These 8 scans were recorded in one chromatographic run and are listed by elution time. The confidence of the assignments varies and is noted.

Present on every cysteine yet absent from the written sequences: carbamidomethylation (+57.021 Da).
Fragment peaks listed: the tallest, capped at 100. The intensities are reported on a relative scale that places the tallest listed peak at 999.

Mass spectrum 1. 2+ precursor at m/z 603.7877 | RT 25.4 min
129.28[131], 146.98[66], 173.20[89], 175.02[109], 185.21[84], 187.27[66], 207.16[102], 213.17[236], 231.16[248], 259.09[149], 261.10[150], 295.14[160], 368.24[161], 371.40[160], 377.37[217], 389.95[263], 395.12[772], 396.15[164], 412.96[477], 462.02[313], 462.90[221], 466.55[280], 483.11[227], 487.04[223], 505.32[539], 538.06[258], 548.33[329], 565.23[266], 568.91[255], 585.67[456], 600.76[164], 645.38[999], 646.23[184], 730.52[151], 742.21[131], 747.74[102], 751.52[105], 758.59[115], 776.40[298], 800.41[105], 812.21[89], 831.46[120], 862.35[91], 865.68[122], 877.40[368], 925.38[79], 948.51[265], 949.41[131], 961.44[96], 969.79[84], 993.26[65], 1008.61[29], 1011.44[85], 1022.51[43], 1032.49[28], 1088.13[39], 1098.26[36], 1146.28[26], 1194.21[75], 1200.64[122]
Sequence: EEATMPSQSVK
ID confidence: very high
Assigned peaks: 146.98 [y1], 231.16 [a2], 259.09 [b2], 548.33 [y5], 645.38 [y6], 646.23 [y6 isotope], 776.40 [y7], 877.40 [y8], 948.51 [y9], 949.41 [y9 isotope], 961.44 [b9], 1032.49 [a10]

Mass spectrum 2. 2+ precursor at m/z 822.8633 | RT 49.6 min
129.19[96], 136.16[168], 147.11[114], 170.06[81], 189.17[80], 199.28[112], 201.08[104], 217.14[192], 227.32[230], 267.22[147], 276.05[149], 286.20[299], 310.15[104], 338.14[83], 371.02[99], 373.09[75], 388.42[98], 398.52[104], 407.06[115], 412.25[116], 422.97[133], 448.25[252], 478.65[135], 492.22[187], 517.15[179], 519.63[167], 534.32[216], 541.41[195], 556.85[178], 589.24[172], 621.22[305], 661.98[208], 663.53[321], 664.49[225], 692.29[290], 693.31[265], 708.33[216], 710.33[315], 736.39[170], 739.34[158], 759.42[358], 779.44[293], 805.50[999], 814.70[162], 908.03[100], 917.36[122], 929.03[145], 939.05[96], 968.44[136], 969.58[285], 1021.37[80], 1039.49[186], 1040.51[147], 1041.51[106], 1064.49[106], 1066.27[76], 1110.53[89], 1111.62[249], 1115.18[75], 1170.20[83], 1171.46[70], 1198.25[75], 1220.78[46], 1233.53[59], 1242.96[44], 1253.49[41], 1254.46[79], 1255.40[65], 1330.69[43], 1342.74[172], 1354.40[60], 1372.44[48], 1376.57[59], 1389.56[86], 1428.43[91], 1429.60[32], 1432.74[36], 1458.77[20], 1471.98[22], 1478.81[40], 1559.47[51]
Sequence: DTSSGSAAASFEQMQK
ID confidence: very high
Assigned peaks: 129.19 [y1-H2O], 147.11 [y1], 189.17 [a2], 199.28 [b2-H2O], 217.14 [b2], 276.05 [a3], 286.20 [b3-H2O], 373.09 [b4-H2O], 448.25 [b5], 534.32 [y4], 663.53 [y5], 968.44 [y8], 1039.49 [y9], 1040.51 [y9 isotope], 1110.53 [y10], 1111.62 [b12]

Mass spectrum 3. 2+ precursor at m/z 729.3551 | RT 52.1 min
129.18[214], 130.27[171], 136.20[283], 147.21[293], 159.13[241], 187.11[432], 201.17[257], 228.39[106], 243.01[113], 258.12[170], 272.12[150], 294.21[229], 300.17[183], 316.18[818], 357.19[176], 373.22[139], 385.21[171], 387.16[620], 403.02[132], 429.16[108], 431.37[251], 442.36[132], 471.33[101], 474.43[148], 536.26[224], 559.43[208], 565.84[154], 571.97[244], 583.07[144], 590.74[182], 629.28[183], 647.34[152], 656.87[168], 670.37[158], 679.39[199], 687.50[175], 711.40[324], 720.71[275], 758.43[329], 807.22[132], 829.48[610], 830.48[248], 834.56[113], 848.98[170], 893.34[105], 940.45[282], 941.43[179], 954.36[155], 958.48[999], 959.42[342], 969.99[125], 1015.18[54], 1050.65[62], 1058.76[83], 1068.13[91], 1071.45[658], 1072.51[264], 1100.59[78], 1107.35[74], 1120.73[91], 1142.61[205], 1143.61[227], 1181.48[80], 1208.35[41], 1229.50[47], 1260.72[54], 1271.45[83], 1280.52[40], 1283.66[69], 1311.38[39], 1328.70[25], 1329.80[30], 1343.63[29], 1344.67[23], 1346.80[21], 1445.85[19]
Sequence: DAEALEAAQQHFK
ID confidence: very high
Assigned peaks: 129.18 [y1-H2O], 147.21 [y1], 159.13 [a2], 187.11 [b2], 294.21 [y2], 316.18 [b3], 387.16 [b4], 431.37 [y3], 536.26 [y9++], 559.43 [y4], 571.97 [y10++], 629.28 [b6], 670.37 [y5-NH3], 687.50 [y5], 720.71 [prec-H2O++], 758.43 [y6], 829.48 [y7], 830.48 [y7 isotope], 940.45 [y8-H2O], 958.48 [y8], 959.42 [y8 isotope], 1071.45 [y9], 1072.51 [y9 isotope], 1142.61 [y10], 1283.66 [a12]

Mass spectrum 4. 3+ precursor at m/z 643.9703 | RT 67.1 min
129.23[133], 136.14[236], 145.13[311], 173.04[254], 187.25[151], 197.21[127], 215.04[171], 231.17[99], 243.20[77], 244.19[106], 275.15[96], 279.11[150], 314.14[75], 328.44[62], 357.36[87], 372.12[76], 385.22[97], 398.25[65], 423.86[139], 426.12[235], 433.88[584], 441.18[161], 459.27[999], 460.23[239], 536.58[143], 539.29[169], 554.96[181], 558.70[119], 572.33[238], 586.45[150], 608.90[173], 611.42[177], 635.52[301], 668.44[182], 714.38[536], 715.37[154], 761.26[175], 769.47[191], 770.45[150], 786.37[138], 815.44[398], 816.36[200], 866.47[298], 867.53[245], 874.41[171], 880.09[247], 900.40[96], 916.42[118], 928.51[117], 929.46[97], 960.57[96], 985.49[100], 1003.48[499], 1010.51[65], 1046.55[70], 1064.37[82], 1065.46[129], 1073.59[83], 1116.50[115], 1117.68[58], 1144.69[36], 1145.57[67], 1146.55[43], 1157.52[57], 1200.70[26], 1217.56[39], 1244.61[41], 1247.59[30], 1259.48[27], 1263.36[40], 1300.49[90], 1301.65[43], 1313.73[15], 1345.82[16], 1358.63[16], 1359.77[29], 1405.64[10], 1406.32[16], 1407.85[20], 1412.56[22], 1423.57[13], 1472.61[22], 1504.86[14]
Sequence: VPMGNMGVYDPTEIHNR
ID confidence: very high
Assigned peaks: 136.14 [immonium Y], 145.13 [y2++], 197.21 [b2], 385.22 [b4], 426.12 [y3], 433.88 [y7++], 539.29 [y4], 668.44 [y5], 769.47 [y6], 786.37 [b8], 866.47 [y7], 1046.55 [b10-H2O], 1064.37 [b10], 1144.69 [y9], 1244.61 [b12-H2O], 1300.49 [y11], 1301.65 [y11 isotope], 1504.86 [b14]

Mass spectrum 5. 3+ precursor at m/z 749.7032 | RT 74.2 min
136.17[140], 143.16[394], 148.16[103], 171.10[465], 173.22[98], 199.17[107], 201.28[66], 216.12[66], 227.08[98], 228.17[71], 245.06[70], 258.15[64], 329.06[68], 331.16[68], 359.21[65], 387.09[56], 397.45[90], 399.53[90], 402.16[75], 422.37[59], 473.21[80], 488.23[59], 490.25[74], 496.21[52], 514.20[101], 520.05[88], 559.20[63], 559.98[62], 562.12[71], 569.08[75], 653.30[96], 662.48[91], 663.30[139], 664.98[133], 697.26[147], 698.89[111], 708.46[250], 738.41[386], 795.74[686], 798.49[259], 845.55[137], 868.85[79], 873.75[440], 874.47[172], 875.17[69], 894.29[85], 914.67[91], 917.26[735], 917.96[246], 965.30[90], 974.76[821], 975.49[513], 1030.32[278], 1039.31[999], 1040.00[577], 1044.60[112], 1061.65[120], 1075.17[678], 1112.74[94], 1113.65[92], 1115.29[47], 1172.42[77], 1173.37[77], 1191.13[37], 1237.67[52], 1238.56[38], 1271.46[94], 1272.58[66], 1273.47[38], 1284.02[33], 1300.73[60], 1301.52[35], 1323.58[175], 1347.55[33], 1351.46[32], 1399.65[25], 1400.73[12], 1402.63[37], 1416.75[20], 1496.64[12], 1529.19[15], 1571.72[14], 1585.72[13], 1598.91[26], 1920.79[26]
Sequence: VAEDSGVDTEMLSDGTLPVRR
ID confidence: very high
Assigned peaks: 143.16 [a2], 171.10 [b2], 331.16 [y2], 559.20 [b6], 795.74 [y14++], 798.49 [y7], 873.75 [y16++], 874.47 [b9], 917.26 [y17++], 974.76 [y18++], 1030.32 [y19-H2O++ or y19-NH3++], 1039.31 [y19++]

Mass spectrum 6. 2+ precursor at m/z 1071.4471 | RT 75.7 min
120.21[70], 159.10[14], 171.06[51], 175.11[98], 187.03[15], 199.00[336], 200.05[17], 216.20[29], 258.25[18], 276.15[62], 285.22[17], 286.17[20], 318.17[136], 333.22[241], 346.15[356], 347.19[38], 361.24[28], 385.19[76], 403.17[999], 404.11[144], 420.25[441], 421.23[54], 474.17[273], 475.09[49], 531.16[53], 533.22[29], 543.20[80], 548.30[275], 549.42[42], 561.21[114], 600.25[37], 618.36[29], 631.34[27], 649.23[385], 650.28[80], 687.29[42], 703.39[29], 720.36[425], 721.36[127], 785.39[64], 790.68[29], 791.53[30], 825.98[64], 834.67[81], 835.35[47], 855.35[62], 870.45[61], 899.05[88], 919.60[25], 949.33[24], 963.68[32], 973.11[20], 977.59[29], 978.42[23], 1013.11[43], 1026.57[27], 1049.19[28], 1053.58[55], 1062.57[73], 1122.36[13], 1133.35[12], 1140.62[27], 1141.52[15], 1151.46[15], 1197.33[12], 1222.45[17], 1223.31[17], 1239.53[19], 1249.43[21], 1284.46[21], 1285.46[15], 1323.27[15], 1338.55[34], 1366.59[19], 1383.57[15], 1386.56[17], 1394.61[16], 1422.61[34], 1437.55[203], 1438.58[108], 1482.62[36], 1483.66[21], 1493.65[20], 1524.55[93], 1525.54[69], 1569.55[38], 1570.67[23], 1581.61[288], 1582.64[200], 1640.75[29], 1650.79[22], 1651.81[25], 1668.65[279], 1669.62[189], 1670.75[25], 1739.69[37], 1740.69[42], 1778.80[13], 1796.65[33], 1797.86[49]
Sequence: (ac)-MATQSDLMELEMAMDP(ox)DR
ID confidence: moderate
Other candidates: (ac)-MATQSDLMELEMAM(ox)DPDR, very low
Same sequence; the site is what is uncertain.
Assigned peaks (top candidate): 175.11 [y1], 318.17 [a3], 346.15 [b3], 385.19 [y3-H2O], 403.17 [y3], 404.11 [y3 isotope], 474.17 [b4], 475.09 [b4 isotope], 533.22 [a5], 543.20 [b5-H2O], 561.21 [b5], 649.23 [y5], 650.28 [y5 isotope], 720.36 [y6], 721.36 [y6 isotope], 791.53 [y13++], 834.67 [y14++], 899.05 [y15++], 949.33 [y16++], 1062.57 [prec-H2O++], 1422.61 [b12], 1493.65 [b13], 1581.61 [y13], 1582.64 [y13 isotope], 1650.79 [y14-H2O], 1668.65 [y14], 1669.62 [y14 isotope], 1739.69 [b15], 1740.69 [b15 isotope], 1796.65 [y15]

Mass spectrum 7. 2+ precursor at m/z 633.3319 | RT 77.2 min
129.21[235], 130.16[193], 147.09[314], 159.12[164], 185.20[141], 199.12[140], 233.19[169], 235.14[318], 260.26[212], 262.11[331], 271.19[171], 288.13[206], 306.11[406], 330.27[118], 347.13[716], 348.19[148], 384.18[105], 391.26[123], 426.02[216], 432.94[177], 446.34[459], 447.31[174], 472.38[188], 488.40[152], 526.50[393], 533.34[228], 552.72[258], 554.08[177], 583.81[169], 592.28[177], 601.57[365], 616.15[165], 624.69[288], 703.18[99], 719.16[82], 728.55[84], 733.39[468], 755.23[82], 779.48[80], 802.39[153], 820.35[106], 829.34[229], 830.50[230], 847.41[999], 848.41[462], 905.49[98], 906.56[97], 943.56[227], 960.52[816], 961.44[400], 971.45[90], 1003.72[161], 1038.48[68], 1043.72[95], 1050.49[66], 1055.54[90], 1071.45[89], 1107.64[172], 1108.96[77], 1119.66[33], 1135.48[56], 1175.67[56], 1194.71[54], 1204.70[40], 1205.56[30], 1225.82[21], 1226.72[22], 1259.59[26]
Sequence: ASM(ox)LNTWVSLK
ID confidence: very high
Assigned peaks: 147.09 [y1], 260.26 [y2], 288.13 [b3-H2O], 306.11 [b3], 330.27 [y3-NH3], 347.13 [y3], 391.26 [a4], 446.34 [y4], 447.31 [y4 isotope], 533.34 [b5], 616.15 [b6-H2O], 733.39 [y6], 802.39 [b7-H2O], 820.35 [b7], 847.41 [y7], 848.41 [y7 isotope], 960.52 [y8], 961.44 [y8 isotope], 1107.64 [y9], 1119.66 [b10], 1194.71 [y10]

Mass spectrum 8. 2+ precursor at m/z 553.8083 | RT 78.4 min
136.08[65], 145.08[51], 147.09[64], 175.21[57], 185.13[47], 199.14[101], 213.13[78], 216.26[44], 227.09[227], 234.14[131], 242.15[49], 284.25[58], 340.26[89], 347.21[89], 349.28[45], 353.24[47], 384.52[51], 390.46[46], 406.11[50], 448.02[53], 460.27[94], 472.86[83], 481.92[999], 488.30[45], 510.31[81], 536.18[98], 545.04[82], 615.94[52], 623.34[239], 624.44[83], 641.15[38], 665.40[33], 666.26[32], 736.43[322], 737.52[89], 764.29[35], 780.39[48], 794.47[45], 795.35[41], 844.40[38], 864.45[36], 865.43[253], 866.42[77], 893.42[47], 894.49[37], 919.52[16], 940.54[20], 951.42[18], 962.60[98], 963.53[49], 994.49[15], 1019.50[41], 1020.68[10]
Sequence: SGPELYLLSK
ID confidence: very high
Assigned peaks: 136.08 [immonium Y], 145.08 [b2], 147.09 [y1], 234.14 [y2], 242.15 [b3], 347.21 [y3], 353.24 [b4-H2O], 460.27 [y4], 472.86 [y8-H2O++], 481.92 [y8++], 510.31 [y9++], 545.04 [prec-H2O++], 623.34 [y5], 624.44 [y5 isotope], 736.43 [y6], 737.52 [y6 isotope], 865.43 [y7], 866.42 [y7 isotope], 962.60 [y8], 963.53 [y8 isotope], 1019.50 [y9], 1020.68 [y9 isotope]

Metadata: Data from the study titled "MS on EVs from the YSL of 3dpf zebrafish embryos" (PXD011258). The biological source of the sample is Danio rerio. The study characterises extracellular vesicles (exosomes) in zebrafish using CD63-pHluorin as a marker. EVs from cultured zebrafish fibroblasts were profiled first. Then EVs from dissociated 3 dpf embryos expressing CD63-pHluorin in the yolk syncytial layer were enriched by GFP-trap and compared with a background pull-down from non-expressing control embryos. Digested with trypsin. Fragmentation: HCD; instrument: LTQ Orbitrap. MS2 resolution: low (0.5 m/z tolerance).